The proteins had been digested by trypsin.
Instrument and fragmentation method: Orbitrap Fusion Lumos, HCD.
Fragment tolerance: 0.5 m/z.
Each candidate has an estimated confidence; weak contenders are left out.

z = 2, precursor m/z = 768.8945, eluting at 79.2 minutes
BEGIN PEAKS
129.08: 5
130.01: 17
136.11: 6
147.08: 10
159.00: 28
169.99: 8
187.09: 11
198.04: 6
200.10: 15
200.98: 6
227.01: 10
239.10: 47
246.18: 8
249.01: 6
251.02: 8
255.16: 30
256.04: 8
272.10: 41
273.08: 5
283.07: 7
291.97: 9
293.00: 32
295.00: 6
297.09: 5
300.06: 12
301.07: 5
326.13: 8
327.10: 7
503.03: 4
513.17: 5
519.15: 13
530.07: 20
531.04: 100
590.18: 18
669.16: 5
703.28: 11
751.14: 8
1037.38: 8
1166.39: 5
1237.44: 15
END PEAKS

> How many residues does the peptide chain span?
It contains 14 residues.

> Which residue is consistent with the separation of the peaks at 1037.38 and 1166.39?
The residue matching the gap of 129.01 is glutamate (E), residue mass 129.04.

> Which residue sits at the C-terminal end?
K, that is, lysine.

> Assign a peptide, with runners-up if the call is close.
#1 WLAEGNYLAGSEVK, probability 0.99

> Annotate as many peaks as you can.
y1-H2O (129.08) | y1-NH3 (130.01) | imm(Y) (136.11) | y1 (147.08) | y2 (246.18) | a2 (272.10) | b2-NH3 (283.07) | b2 (300.06) | y5 (519.15) | y6 (590.18) | y7 (703.28) | y10 (1037.38) | y11 (1166.39) | y12 (1237.44)